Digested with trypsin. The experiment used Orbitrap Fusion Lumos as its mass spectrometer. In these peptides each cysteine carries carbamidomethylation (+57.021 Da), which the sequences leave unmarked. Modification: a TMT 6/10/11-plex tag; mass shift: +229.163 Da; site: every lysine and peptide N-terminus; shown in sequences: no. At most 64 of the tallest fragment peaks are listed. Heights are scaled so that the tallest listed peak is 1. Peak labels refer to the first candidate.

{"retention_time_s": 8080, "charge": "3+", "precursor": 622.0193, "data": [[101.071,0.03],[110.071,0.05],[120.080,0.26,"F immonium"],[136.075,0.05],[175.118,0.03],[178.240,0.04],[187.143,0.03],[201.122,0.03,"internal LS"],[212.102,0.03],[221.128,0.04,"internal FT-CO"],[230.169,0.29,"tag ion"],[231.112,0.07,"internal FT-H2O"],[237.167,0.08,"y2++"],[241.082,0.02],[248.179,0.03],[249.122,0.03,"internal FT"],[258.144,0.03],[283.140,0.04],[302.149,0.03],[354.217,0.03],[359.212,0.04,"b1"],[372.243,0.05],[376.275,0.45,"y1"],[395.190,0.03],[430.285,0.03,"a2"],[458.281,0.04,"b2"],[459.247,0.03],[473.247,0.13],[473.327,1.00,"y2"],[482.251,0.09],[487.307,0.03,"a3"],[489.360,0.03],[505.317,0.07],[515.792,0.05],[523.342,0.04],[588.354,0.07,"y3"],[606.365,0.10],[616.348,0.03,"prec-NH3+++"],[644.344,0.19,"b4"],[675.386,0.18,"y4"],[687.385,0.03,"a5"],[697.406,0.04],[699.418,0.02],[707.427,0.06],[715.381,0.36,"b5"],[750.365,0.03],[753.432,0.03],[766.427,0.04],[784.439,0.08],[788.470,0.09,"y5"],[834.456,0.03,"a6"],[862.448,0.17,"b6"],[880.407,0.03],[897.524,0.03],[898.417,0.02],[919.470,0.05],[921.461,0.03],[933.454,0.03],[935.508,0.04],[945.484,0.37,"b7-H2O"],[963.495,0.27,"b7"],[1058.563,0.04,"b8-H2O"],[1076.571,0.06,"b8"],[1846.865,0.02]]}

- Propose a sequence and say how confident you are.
  - EVGEAFTILSDPK (99%)